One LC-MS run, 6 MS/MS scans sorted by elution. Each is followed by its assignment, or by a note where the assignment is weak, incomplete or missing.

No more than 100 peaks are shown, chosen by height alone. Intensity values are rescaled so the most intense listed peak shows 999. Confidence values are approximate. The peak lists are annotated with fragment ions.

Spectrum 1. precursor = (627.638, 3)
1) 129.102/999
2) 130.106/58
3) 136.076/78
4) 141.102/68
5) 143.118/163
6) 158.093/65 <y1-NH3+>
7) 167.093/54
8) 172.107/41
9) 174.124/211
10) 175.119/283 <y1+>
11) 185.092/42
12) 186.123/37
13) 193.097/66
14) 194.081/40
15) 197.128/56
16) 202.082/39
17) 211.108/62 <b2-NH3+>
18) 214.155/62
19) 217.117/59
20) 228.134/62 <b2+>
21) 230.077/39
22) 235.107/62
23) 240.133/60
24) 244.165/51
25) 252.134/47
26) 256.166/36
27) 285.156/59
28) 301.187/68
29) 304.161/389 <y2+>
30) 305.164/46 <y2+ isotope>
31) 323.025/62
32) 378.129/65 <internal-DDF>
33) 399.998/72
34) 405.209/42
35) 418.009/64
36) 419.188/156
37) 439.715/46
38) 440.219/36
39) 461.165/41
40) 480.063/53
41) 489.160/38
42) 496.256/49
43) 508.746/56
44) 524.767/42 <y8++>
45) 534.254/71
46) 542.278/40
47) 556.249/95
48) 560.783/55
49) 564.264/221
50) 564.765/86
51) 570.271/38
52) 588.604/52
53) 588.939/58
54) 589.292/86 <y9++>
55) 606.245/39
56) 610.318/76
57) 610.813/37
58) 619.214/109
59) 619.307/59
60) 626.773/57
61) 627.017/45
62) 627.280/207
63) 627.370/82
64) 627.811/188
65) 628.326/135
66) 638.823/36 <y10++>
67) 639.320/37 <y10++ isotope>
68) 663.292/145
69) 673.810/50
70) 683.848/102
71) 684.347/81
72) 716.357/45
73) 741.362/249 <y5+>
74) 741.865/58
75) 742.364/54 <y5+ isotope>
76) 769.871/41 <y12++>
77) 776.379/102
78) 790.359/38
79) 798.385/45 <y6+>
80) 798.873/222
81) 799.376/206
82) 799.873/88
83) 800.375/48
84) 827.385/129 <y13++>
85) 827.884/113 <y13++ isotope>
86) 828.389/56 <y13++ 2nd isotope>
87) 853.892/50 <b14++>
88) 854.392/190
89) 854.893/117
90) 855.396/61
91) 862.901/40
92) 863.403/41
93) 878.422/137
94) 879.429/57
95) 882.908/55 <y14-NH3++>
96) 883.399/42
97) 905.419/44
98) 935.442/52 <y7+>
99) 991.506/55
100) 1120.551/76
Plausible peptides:
- VQDDFVEIHGK(cm)HNER [70%]

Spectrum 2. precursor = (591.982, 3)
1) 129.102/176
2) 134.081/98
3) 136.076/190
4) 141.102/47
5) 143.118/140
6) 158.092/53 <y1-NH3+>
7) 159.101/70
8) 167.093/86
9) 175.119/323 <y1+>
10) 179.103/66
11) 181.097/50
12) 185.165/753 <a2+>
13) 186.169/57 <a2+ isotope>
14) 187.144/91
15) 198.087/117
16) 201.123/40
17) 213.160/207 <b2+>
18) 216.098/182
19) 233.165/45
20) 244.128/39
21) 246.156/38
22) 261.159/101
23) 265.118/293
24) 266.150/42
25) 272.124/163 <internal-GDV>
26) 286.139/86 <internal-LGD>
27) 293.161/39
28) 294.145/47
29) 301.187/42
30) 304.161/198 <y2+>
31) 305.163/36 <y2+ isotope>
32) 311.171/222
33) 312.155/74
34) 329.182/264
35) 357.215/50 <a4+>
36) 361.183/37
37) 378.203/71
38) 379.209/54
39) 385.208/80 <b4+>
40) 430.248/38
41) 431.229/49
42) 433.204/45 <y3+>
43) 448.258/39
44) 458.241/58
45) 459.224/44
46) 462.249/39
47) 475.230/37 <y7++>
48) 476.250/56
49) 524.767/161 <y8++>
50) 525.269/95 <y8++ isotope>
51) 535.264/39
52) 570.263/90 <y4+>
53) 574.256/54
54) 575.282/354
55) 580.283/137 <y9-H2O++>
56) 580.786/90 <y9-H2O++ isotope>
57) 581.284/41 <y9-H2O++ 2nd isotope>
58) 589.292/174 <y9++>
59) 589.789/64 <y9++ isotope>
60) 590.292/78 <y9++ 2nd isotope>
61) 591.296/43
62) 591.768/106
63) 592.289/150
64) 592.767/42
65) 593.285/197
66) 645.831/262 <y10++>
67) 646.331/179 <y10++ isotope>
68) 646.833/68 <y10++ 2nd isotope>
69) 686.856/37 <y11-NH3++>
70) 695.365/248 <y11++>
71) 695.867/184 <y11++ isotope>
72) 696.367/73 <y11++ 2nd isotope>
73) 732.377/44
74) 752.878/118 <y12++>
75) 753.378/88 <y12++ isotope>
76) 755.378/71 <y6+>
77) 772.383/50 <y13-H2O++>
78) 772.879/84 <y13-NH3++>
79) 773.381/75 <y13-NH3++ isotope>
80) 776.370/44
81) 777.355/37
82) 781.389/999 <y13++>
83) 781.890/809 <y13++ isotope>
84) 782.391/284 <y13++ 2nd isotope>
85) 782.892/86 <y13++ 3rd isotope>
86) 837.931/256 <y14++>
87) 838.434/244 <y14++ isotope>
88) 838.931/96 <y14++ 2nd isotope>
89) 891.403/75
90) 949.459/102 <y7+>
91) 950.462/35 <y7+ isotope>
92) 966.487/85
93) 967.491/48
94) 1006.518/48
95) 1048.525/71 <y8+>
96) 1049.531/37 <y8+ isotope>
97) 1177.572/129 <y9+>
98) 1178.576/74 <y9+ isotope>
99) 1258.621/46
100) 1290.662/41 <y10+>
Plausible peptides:
- VLGDVIEVH(cam)GKHEER [70%]
- VLGDVIEVHGK(cam)HEER [5%]
The fragments leave the site open.

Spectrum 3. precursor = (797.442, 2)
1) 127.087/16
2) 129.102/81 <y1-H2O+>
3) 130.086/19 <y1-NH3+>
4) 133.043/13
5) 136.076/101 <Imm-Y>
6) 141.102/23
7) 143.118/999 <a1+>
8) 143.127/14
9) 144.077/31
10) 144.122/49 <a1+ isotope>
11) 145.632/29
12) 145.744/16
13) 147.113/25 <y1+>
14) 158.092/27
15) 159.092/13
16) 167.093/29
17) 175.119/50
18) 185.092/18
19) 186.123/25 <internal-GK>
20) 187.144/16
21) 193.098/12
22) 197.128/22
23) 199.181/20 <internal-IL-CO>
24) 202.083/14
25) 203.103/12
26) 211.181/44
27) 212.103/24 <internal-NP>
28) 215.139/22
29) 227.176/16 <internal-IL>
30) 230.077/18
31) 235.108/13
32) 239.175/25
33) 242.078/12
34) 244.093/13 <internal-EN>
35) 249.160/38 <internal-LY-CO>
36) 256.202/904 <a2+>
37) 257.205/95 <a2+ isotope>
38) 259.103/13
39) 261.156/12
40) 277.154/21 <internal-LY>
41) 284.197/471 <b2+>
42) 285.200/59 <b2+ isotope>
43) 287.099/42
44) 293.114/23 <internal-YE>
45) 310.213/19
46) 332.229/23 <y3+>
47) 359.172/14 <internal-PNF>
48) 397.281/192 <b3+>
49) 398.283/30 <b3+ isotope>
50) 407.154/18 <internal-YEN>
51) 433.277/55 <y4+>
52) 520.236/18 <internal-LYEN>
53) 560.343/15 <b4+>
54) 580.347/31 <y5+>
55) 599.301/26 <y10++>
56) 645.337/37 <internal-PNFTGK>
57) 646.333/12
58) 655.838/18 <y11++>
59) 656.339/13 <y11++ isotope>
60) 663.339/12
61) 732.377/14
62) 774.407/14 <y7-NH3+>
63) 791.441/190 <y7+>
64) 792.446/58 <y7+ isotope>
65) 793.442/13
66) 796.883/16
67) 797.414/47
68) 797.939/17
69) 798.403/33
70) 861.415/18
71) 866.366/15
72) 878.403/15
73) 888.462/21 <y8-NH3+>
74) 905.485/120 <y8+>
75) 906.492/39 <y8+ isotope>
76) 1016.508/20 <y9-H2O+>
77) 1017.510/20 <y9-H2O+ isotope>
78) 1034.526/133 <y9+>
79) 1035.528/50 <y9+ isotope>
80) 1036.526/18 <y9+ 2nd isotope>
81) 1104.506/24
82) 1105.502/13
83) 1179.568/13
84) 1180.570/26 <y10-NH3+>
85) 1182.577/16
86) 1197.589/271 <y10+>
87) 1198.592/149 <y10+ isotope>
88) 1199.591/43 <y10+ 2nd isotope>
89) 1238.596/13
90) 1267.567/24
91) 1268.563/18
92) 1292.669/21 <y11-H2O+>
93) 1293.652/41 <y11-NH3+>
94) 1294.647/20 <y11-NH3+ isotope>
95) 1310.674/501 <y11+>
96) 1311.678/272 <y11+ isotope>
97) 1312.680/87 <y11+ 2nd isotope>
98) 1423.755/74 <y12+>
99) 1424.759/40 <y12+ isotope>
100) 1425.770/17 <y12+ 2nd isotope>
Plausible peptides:
- (cam)-IILYENPNFTGKK [80%]

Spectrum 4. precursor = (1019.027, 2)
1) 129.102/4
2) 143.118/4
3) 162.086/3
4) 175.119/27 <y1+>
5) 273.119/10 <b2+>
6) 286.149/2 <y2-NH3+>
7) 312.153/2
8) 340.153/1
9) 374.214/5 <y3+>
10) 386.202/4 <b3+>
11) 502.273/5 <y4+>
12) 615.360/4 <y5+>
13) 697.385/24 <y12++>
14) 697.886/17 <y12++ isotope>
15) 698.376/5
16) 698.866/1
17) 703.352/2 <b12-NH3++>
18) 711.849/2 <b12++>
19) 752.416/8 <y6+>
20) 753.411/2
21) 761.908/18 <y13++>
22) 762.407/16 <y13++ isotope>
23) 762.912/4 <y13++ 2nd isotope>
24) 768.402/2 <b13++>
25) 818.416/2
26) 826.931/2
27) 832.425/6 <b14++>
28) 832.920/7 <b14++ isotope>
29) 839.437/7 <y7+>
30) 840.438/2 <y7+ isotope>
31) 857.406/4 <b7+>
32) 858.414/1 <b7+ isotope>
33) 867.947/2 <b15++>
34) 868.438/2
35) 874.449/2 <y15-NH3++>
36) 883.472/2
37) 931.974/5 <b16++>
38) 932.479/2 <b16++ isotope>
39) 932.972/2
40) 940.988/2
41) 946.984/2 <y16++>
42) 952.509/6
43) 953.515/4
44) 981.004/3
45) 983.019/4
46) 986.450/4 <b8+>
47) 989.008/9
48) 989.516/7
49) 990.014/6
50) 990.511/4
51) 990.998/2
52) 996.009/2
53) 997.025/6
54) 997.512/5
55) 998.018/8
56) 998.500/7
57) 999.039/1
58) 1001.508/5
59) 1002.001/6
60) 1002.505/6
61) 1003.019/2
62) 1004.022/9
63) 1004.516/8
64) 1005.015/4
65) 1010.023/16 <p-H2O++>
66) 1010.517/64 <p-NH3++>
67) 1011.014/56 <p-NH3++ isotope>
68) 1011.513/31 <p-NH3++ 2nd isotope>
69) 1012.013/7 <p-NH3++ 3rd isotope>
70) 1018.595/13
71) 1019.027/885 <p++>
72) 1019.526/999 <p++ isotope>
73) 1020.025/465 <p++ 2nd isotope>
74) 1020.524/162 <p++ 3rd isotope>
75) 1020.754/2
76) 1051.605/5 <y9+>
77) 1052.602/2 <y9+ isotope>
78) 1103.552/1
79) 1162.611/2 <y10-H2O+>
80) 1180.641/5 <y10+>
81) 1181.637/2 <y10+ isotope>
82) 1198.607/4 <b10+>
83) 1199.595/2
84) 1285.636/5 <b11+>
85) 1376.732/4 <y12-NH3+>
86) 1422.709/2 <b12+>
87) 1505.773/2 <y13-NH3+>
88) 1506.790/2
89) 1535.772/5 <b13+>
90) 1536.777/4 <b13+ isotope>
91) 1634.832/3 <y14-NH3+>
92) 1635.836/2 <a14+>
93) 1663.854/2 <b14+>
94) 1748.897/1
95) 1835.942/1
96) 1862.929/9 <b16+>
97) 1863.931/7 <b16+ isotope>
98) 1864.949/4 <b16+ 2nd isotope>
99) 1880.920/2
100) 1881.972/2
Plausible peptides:
- (cam)-SQLEEGREVLSHLQAQR [60%]

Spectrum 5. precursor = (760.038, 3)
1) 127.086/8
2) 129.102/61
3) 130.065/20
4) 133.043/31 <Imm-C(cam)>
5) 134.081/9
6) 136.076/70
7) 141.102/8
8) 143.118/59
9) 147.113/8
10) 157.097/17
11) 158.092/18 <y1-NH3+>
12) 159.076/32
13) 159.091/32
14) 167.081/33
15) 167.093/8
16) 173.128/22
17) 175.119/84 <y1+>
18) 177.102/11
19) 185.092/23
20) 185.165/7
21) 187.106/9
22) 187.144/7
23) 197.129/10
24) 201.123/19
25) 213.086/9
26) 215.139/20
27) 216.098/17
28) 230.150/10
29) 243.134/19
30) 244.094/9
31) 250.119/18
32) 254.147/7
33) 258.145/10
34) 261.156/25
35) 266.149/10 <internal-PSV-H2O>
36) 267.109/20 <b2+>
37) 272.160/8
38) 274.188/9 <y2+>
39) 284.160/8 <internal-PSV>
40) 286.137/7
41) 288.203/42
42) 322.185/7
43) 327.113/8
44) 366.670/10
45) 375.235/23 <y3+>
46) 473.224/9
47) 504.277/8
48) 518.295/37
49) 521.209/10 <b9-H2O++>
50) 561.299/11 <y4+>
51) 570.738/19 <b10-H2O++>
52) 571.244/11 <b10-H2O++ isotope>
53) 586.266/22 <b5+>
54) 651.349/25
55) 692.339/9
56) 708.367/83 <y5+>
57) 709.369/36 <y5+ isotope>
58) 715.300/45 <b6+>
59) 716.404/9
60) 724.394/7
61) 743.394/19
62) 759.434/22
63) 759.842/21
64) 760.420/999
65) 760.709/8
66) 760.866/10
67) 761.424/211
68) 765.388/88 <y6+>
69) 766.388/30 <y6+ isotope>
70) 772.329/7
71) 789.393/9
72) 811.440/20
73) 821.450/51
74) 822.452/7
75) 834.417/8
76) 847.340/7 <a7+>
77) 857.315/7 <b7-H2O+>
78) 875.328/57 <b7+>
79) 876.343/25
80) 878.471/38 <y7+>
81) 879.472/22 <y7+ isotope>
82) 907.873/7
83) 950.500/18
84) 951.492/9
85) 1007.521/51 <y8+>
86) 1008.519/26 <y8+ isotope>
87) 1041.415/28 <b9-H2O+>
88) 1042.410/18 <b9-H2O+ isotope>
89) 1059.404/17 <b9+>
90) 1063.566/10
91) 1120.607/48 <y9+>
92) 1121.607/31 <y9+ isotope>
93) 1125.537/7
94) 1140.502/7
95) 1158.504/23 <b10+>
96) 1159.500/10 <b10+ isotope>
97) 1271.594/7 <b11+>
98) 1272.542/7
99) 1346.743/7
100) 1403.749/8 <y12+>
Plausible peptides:
- HEFTAEC(cam)PSVLELGFE(cam)TVR [70%]

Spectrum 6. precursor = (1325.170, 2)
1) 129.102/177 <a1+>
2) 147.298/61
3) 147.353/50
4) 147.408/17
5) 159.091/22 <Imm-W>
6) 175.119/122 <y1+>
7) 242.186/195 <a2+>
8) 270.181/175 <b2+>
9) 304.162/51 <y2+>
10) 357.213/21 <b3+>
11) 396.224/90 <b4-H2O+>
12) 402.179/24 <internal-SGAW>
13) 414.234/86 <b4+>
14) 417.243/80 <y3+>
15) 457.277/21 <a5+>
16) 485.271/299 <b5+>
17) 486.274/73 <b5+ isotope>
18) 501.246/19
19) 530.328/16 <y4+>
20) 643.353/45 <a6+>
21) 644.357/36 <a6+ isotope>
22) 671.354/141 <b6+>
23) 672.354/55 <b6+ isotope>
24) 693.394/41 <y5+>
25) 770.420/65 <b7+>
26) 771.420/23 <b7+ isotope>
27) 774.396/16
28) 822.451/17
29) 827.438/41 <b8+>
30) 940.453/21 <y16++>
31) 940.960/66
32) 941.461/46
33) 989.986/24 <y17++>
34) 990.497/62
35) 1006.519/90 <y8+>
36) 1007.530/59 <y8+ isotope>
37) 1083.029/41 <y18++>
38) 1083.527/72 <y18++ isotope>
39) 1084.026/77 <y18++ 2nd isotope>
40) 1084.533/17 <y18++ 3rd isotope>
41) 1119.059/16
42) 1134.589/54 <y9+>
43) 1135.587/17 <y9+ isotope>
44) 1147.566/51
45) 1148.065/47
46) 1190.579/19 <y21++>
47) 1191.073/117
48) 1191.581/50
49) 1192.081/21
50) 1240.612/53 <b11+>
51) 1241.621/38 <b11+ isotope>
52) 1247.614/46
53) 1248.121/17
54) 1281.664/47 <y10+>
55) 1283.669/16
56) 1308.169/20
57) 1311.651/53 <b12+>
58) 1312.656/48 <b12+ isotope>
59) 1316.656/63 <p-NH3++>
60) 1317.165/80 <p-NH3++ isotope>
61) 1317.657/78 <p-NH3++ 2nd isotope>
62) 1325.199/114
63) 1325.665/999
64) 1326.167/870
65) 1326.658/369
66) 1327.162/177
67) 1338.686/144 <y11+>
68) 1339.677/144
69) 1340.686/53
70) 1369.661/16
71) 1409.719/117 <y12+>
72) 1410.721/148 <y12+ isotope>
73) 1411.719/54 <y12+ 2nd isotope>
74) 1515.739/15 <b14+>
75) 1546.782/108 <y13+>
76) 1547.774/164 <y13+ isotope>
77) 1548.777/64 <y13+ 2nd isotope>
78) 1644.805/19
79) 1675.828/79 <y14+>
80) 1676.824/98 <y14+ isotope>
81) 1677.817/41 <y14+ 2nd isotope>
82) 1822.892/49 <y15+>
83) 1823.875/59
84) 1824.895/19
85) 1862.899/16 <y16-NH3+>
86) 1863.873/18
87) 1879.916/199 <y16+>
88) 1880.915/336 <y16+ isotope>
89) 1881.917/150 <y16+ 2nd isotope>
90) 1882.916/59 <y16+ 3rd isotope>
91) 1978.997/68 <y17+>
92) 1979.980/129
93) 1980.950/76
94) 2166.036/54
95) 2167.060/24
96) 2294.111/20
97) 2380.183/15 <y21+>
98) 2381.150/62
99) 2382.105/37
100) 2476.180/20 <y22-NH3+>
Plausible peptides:
- (cam)-VLSGAWVGFEHAGFQGQQYILER [75%]

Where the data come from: Origin (species): Homo sapiens. The study quantifies dehydroalanine and dehydrobutyrine modifications on human lens proteins as a function of donor age and age-related nuclear cataract. Lenses from donors of different age groups, with or without cataract, were dissected into regions and fractionated by solubility before label-free proteomics. Sample conditions: material: lens fiber cells; extract: urea-insoluble fraction; lens region: cortex. Digestion protease: trypsin. Instrument used: Q Exactive. Fragmentation used: HCD.